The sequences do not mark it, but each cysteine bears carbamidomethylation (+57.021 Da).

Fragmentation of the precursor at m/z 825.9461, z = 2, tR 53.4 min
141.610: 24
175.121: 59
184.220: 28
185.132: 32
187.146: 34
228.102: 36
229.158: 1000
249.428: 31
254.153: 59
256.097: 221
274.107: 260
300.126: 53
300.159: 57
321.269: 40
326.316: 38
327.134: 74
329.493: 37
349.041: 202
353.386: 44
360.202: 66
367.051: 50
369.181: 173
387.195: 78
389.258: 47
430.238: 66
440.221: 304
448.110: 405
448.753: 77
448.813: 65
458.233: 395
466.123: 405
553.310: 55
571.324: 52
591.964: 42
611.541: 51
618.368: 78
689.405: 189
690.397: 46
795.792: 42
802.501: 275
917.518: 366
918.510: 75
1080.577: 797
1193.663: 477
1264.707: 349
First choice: DGTLAIYDLATQTLR 0.99
Modifications: none
Monoisotopic mass: 1649.8625 Da
Error: +9.2 ppm
Protein: Angio-associated migratory cell protein (AAMP, Q13685)
Location: 338-352
Protein's organism: Homo sapiens
Order not shown by the fragments: D1-T3, T11-Q12, T13-L14
Fragment assignments:
* 175.121 = y1 +R
* 389.258 = y3 +TL
* 618.368 = y5 +TQ
* 689.405 = y6 +A
* 802.501 = y7 +L
* 917.518 = y8 +D
* 1080.577 = y9 +Y
* 1193.663 = y10 +I
* 1264.707 = y11 +A
* 274.107 = b3 +DGT
* 387.195 = b4 +L
* 458.233 = b5 +A
* 571.324 = b6 +I
* 256.097 = b3-H2O
* 369.181 = b4-H2O
* 440.221 = b5-H2O
* 553.310 = b6-H2O
* 430.238 = a5
* 185.132 = internal-LA
* 300.159 = internal-DLA

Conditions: Sample: Homo sapiens. The data were collected using HCD fragmentation.